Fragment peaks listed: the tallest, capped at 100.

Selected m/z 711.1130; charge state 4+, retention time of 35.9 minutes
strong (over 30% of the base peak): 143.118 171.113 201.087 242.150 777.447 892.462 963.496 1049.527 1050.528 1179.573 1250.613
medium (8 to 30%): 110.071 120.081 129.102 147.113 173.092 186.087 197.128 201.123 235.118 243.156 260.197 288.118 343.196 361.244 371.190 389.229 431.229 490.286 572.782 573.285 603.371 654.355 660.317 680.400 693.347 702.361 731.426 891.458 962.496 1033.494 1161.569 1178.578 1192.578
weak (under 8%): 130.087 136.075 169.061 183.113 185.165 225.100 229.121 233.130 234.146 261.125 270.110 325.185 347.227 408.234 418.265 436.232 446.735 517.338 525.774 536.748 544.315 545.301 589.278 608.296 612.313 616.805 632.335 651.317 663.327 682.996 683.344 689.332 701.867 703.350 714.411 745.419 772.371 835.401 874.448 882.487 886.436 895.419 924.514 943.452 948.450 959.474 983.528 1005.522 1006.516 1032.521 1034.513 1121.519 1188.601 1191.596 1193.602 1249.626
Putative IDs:
* GQLHHSPGEETKLEMDKFPYVALSK 99%
Mods: none
Formula: C127H197N33O39S
Monoisotopic mass: 2840.4167 Da
Explained intensity: 24%
Bond coverage: 17 of 24
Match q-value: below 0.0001
Taxon: Bos taurus
Peak labels: imm H (110.071); imm F (120.081); y1-H2O (129.102); y1-NH3 (130.087); imm Y (136.075); y1 (147.113); b2-NH3 (169.061); b2 (186.087); y4-NH3²⁺ (201.123); y2 (234.146); y3 (347.227); y7²⁺ (389.229); a4 (408.234); y4 (418.265); internal PYVA (431.229); b4 (436.232); y5 (517.338); b10²⁺ (536.748); internal PYVAL (544.315); b5 (573.285); b12²⁺ (651.317); b6 (660.317); y6 (680.400); b14²⁺ (772.371); y7 (777.447); b16²⁺ (895.419); y8 (924.514); b9 (943.452); b17²⁺ (959.474); y17-H2O²⁺ (1005.522); y18-NH3²⁺ (1034.513)
Probably co-isolated: GLAESAC[+57.0215]QLETLK [z=2] - b2 (171.113); b3 (242.150); y2 (260.197); y3 (361.244); b4 (371.190); y4 (490.286); y5 (603.371); y6 (731.426); y7 (891.458); y8 (962.496); y9 (1049.527); y10 (1178.578)

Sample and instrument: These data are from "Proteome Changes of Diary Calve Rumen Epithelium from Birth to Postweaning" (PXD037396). The sample originates from Bos taurus. Sample conditions: strain: Holstein; material: rumen epithelium. The peptides result from digestion with trypsin. Fragmentation by HCD; spectra measured on Q Exactive HF.